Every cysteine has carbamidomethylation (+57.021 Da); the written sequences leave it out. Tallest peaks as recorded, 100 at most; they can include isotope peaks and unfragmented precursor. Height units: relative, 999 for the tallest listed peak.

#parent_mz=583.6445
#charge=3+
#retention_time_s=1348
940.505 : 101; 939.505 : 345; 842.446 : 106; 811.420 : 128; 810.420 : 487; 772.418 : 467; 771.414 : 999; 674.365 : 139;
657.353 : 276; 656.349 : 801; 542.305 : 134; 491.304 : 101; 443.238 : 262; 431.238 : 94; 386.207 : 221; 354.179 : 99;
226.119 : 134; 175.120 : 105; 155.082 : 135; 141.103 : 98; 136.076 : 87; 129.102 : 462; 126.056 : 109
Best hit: RASQVNPGPAPGSVNAAR
How sure: 99%
Other contenders: none close
Mass error: +2.2 ppm
Explained intensity: 84%
Bonds covered: 9 of 17
Organism: Toxoplasma gondii
Peak labels: 175.120 (y1), 431.238 (y4), 674.365 (y7), 771.414 (y8), 386.207 (y8++), 842.446 (y9), 939.505 (y10), 443.238 (b4), 542.305 (b5), 656.349 (b6), 810.420 (b8), 155.082 (internal PG), 226.119 (internal GPA), 657.353 (b6 isotope), 772.418 (y8 isotope), 811.420 (b8 isotope), 940.505 (y10 isotope)

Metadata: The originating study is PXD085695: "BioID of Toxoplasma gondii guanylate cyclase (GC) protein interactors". In terms of species, the sample is from Toxoplasma gondii RH. Sample details: strain: RH; material: tachyzoites (purified from human foreskin fibroblasts); treatment: biotin 160 µM; time: 18 h; medium: D10 medium on human foreskin fibroblasts; extract: streptavidin pull-down of biotinylated proteins, on-bead trypsin digest. Protease for the digest: trypsin. Which instrument? Q Exactive.